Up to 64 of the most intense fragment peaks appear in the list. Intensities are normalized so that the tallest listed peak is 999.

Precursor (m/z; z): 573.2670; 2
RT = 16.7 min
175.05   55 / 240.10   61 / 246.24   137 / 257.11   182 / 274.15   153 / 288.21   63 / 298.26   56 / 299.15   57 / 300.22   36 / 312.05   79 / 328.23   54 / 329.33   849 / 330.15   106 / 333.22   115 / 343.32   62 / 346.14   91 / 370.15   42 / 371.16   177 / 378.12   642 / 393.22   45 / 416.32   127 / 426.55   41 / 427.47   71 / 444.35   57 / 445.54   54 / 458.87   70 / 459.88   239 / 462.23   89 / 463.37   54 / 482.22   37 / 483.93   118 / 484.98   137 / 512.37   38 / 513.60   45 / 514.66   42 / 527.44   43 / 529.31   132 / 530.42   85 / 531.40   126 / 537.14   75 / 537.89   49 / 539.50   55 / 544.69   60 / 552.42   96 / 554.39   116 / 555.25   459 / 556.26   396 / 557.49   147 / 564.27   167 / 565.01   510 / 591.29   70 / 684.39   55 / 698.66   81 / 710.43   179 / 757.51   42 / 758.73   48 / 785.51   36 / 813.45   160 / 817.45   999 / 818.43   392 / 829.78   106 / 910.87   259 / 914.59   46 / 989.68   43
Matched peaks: 175.05: y1 +R, 333.22: y3 +TG, 462.23: y4 +E, 591.29: y5 +E, 817.45: y7 +PE, 329.33: b3 +RGD, 555.25: b5 +PE, 684.39: b6 +E, 813.45: b7 +E, 444.35: y4-H2O, 564.27: precursor-H2O 2+, 818.43: y7 iso1
Proposed sequence: RGDPEEETGR - secure
Modifications: none
Elemental formula: C44H72N16O20
Calculated mass: 1144.5109 Da
Bond coverage: 5 of 9
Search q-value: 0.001
Observed mass: 1144.519 Da
Order taken from the database: R1-D3, P4-E5, T8-G9

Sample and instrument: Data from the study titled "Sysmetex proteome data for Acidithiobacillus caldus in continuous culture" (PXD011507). This one is from Acidithiobacillus caldus. Proteins were digested with trypsin. Instrument = LTQ Orbitrap Elite; fragmentation = CID. Expect fragment mass errors of up to 0.5 m/z.